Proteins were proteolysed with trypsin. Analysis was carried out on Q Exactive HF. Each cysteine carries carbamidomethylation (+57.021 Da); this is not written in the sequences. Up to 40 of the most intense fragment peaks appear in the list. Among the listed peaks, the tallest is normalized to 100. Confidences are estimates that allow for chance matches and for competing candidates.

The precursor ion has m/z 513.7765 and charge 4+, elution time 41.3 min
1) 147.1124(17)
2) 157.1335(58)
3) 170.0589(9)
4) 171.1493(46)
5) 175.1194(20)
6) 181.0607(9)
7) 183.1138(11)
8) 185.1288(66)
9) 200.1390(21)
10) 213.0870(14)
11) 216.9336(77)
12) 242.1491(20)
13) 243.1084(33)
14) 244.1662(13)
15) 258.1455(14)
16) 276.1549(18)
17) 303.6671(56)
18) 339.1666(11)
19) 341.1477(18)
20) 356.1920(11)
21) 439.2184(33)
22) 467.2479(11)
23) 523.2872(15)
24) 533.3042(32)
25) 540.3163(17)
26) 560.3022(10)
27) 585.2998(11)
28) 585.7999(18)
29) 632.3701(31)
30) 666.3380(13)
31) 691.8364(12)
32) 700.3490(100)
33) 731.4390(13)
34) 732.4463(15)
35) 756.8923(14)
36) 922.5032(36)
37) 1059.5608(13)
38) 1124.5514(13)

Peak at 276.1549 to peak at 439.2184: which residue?
The distance between the peaks is 163.0635, which fits the residue mass of tyrosine (Y), 163.0633.

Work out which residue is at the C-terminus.
Lysine (K).

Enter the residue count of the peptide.
17 amino acid residues.

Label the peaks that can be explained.
y1 +K 147.1124; y2 +E 276.1549; y3 +Y 439.2184; y5 +NL 666.3380; y7 +KQ 922.5032; y8 +H 1059.5608; y11++ +PDQ 700.3490; y12++ +L 756.8923; b2 +LA 185.1288; b5 +LQN 540.3163; y2-H2O 258.1455; y9-H2O++ 585.2998; y9-NH3++ 585.7999; y11-NH3++ 691.8364; b5-NH3 523.2872; b7-H2O 732.4463; a2 157.1335; int PD 213.0870; int LQ 242.1491; int QN 243.1084; int PDQ 341.1477; int LQN 356.1920

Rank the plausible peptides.
LALQNLPDQHKQNLYEK
Confidence: 99%